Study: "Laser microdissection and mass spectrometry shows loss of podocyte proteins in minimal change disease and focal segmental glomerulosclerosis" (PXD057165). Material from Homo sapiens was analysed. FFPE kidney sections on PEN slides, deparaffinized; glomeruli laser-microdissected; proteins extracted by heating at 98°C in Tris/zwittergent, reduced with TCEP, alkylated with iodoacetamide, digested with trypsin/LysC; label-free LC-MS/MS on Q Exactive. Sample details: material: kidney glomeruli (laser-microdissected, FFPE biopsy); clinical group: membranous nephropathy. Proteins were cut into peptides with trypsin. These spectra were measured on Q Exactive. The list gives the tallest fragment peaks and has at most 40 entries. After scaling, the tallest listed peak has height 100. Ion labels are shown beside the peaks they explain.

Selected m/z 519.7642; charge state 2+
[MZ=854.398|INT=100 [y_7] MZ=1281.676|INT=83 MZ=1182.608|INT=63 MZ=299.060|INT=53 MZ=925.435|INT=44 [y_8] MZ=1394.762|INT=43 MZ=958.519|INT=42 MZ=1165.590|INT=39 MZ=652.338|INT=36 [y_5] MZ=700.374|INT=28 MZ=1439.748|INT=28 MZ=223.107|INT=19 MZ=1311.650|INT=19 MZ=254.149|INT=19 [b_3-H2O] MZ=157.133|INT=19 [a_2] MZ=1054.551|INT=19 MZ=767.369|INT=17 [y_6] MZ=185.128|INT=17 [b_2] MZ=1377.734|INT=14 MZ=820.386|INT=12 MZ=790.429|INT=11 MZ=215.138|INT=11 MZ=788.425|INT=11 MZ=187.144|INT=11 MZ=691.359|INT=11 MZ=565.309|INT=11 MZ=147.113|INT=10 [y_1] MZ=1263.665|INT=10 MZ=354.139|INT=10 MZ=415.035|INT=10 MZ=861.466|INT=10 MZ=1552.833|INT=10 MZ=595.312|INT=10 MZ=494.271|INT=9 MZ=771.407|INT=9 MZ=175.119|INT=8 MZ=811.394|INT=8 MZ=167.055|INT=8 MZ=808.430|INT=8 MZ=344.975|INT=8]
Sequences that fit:
* LASDDFRSK (very high)
Elemental formula: C44H71N13O16 | Monoisotopic mass: 1037.5142 Da | Explained intensity: 29% | Cleavages seen: 5 of 8 | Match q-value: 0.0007 | Protein's organism: Homo sapiens